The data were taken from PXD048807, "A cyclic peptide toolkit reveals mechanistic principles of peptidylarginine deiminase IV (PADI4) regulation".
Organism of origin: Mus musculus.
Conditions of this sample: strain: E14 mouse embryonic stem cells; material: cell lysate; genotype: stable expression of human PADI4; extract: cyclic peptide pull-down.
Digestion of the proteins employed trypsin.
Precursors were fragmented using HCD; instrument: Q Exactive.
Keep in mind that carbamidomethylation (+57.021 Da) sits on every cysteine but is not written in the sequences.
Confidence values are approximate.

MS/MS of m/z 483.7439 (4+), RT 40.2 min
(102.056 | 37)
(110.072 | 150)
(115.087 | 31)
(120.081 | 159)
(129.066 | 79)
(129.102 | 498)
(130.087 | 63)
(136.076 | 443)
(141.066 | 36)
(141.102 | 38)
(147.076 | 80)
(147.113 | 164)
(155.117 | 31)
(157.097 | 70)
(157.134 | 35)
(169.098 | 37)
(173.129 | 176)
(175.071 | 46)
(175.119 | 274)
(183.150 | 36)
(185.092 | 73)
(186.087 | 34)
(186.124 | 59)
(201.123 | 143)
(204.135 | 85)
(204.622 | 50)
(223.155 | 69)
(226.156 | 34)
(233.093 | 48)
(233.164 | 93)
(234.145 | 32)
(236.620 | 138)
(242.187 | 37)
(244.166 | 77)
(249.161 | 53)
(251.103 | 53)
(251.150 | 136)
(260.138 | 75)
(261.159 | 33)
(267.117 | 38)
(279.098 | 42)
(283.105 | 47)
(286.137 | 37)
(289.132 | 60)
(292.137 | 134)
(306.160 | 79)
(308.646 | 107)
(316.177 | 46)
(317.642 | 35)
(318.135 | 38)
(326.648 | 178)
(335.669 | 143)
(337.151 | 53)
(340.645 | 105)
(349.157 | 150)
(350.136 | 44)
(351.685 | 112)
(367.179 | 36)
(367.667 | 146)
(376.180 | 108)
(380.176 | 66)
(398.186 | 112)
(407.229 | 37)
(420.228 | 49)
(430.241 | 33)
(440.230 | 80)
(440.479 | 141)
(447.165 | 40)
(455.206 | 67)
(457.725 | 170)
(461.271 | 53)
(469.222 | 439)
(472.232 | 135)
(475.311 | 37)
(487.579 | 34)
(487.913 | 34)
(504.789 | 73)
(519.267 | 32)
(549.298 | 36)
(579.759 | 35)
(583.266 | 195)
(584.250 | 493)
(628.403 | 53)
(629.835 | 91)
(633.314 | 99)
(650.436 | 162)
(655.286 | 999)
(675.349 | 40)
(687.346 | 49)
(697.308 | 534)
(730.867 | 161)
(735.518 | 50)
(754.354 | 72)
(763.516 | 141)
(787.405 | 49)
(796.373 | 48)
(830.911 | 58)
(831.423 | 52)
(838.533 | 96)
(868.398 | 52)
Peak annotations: y1+ +R = 175.119, y3++ +PV = 186.124, y8++ = 461.271, y9++ +S = 504.789, y11++ +SY = 629.835, y11+++ = 420.228, y12++ +D = 687.346, y13++ +S = 730.867, y13+++ = 487.579, y14++ +L = 787.405, y15++ +S = 830.911, y16++++ +P = 440.230, b2+ +SS = 175.071, b5+ +PSL = 472.232, a2+ = 147.076, imm. H = 110.072, imm. Y = 136.076, y16++++ iso1 = 440.479, y13+++ iso1 = 487.913
Peptide candidates:
1) SSPSLSDSYSHLSGRPVR: 99%
PTMs: none
Precursor error: -1.7 ppm
Bond coverage: 10 of 17
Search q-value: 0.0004
Measured neutral mass: 1930.946 Da
Stretches of unproven order: S8-Y9, H11-R15, P16-V17
Probably mixed in: HIM(ox)GQNVADYMR, 3+, precursor 484.22. Ions: b2+ = 251.150, y2+ = 306.160, b3+ = 398.186, b4+ = 455.206, y3+ = 469.222, b5+ = 583.266, y4+ = 584.250, y5+ = 655.286, b6+ = 697.308, y6+ = 754.354, b7+ = 796.373, y7+ = 868.398